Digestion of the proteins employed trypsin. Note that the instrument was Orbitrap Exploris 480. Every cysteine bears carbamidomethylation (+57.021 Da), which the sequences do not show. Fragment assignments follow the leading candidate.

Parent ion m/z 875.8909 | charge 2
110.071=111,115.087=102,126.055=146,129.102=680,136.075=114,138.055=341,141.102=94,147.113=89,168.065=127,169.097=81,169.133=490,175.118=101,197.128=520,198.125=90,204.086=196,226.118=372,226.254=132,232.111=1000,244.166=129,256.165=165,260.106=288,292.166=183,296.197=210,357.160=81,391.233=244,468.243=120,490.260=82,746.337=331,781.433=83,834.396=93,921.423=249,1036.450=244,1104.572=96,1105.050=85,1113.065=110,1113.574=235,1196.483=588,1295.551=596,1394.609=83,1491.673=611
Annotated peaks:
a2+	232.111
y13+	1491.673
y11+	1295.551
y10+	1196.483
internal VP	197.128
internal VP-CO	169.133
y13++	746.337
b2+	260.106
y8+	921.423
y9+	1036.450
internal VPV	296.197
y1+	175.118
y7+	834.396
y12+	1394.609
y4+	490.260
b3+	357.160
Interpretation: CVPVVCDSSQESEVR
Confidence in the match: confident, 99%
Alternatives: none found
Modifications: only the fixed ones
Elemental formula: C69H115N21O28S2
Precursor error: +0.6 ppm
From protein: Dehydrogenase/reductase SDR family member 1 (DHRS1, Q96LJ7)
Taxon: Homo sapiens
Observed mass: 1749.767 Da